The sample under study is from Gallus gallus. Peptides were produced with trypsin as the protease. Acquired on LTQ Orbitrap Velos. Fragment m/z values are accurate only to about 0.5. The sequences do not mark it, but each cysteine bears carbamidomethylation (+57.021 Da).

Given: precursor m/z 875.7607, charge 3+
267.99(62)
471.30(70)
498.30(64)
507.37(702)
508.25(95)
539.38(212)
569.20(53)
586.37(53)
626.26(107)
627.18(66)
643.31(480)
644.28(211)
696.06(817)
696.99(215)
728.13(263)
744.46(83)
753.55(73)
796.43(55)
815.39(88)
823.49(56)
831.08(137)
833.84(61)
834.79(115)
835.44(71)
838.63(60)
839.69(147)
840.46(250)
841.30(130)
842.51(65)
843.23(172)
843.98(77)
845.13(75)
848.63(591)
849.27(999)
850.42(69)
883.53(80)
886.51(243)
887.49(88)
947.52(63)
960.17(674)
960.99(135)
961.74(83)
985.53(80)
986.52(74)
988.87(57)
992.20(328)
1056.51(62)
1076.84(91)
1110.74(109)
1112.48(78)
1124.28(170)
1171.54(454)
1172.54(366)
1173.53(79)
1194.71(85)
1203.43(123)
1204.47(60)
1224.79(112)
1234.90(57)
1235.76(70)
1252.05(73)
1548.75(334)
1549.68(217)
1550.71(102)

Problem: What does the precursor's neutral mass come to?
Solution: Take the m/z, subtract 1.00728, multiply what remains by 3, and you get 2624.260 Da.

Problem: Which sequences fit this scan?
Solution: RGTGGVDTAAVADVYDISNLDRM(+15.99)GR
Conf.: 99%

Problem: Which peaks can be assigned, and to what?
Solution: 539.38 y9²⁺, 728.13 y12²⁺, 992.20 y18²⁺, 643.31 b7, 744.46 b8, 815.39 b9, 886.51 b10, 985.53 b11, 1056.51 b12, 1171.54 b13, 586.37 b13²⁺, 1548.75 b16, 988.87 b20²⁺, 1124.28 b22²⁺, 947.52 y8-NH3, 626.26 b7-NH3, 644.28 b7 M+1, 887.49 b10 M+1, 1172.54 b13 M+1, 1549.68 b16 M+1

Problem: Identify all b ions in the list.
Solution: b7, b8, b9, b10, b11, b12, b13, b16, b20 and b22.

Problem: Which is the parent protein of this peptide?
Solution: Creatine kinase S-type, mitochondrial (CKMT2, P11009), residues 354 to 378.